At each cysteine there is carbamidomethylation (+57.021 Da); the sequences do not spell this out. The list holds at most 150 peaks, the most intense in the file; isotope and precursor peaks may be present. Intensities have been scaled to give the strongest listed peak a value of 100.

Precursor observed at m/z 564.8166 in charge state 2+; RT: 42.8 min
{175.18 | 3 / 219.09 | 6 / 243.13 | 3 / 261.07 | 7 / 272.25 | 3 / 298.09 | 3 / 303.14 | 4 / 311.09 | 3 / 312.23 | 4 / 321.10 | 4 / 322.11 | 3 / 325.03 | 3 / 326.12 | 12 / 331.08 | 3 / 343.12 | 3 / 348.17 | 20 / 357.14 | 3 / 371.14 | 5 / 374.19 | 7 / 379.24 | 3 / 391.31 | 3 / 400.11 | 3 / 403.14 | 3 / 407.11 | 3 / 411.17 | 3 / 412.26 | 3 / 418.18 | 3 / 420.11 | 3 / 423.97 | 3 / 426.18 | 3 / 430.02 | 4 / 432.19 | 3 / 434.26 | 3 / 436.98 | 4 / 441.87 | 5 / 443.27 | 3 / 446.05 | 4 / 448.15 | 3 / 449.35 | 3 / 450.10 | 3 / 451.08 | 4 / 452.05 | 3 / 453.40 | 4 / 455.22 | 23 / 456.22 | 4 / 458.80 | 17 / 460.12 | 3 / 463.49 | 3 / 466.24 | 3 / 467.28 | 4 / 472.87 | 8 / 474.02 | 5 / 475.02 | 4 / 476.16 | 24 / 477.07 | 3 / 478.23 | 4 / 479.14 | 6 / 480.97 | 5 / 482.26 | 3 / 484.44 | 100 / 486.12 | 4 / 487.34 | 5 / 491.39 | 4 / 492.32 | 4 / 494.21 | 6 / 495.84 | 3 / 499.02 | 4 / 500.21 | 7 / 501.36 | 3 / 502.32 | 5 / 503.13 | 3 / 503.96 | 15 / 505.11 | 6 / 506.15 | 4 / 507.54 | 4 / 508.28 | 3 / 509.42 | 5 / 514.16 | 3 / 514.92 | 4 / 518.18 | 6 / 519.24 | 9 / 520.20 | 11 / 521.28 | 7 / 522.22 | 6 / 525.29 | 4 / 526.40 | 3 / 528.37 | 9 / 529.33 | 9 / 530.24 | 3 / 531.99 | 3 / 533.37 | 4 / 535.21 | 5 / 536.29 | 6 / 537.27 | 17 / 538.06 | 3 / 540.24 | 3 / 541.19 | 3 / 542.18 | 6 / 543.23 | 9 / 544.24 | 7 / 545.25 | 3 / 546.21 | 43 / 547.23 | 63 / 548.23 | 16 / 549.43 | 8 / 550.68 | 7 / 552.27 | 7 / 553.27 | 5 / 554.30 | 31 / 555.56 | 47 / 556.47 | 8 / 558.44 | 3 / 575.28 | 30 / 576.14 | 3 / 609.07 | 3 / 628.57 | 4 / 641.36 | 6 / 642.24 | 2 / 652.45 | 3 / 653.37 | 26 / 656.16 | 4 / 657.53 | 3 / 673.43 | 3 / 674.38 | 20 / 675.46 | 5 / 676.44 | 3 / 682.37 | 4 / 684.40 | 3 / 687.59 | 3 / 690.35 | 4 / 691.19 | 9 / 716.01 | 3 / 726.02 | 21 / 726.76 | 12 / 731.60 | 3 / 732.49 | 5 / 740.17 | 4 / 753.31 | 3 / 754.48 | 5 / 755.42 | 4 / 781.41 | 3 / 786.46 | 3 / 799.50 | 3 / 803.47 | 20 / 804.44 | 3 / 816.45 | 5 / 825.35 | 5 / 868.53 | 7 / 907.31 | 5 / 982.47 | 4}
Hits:
1. [Formyl]-ALLEVVQSGGK | 70%
Precursor neutral mass: 1127.619 Da
Peaks accounted for:
261.07  y3
326.12  b3
348.17  y4
455.22  b4
456.22  b4 M+1
458.80  y9++
476.16  y5
477.07  y5 M+1
536.29  b5-H2O
554.30  b5
555.56  parent-H2O++
575.28  y6
576.14  y6 M+1
653.37  b6
674.38  y7
675.46  y7 M+1
781.41  b7
803.47  y8
804.44  y8 M+1
868.53  b8
982.47  b10

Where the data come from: In terms of species, the sample is from Homo sapiens. The study examines how acetylation of the autophagy adaptor p62 supports base excision repair through interaction with APE1. Proteins interacting with Flag-tagged acetylation-mimic p62 (K264Q) were purified from human cells and identified by LC-MS/MS. The sample: material: cells; genotype: Flag-p62 K264Q (acetylation-mimic) expression; treatment: pull-down bait Flag-p62-K264Q; extract: Flag-M2 affinity purification. Protease for the digest: trypsin. Instrument: LTQ Orbitrap Elite; fragmentation: CID. Fragment m/z values are accurate only to about 0.5.